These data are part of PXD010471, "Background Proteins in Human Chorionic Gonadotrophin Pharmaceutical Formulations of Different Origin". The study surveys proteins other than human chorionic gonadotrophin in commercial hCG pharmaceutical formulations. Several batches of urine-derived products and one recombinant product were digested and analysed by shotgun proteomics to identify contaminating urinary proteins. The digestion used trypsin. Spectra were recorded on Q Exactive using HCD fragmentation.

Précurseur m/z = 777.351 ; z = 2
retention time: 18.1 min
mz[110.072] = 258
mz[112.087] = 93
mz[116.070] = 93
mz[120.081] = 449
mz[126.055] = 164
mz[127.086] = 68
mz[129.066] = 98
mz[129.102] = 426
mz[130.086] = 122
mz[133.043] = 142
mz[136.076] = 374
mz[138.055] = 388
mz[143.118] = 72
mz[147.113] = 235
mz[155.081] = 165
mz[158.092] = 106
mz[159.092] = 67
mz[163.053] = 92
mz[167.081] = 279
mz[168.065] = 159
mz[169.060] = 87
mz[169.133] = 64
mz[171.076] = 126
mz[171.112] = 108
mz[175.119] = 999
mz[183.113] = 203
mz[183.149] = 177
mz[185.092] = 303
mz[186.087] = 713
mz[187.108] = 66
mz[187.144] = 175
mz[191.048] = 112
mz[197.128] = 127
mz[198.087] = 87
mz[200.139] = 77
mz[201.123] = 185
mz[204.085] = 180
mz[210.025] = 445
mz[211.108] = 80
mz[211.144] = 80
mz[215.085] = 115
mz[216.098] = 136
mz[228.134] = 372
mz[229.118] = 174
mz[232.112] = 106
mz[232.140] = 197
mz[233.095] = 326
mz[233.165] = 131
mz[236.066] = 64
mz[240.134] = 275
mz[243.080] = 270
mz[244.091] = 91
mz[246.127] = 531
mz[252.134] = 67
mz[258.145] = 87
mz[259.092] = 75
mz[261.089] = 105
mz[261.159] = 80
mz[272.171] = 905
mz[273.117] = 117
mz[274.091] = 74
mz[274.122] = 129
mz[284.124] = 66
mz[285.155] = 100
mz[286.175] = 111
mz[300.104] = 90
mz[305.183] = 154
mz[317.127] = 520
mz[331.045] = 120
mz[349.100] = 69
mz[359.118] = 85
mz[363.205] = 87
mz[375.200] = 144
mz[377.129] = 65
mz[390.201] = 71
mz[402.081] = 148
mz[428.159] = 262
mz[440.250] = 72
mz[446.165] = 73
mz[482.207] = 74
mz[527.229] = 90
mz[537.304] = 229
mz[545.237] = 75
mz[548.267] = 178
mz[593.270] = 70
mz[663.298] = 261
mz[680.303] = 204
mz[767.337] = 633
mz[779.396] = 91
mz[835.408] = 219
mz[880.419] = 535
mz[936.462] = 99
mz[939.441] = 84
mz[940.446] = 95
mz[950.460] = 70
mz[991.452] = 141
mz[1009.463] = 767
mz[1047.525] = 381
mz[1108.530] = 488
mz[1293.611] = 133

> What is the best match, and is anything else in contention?
- EMGQVEISSCTVDR: 0.99

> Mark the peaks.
{"immonium R-NH3": 112.09, "y1-NH3": 158.09, "y1": 175.12, "a2": 233.10, "b2-H2O": 243.08, "b2": 261.09, "y2-NH3": 273.12, "GQV internal": 285.16, "b3-H2O": 300.10, "MGQ internal": 317.13, "b4-H2O": 428.16, "b4": 446.17, "b5-H2O": 527.23, "b5": 545.24, "y5": 593.27, "y6": 680.30, "y7": 767.34, "y8": 880.42, "y9-H2O": 991.45, "y9": 1009.46, "y10": 1108.53, "y12": 1293.61}

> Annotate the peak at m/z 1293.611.
The peak at m/z 1293.611 belongs to y12, i.e. the last 12 residues (GQVEISSCTVDR), charge 1+.

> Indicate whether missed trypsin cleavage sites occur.
None present.

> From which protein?
Tumor necrosis factor receptor superfamily member 1A (TNFRSF1A, P19438), residues 108 to 121.

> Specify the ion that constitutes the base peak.
The ion at m/z 175.119 is y1, corresponding to the last residue (R), charge 1+.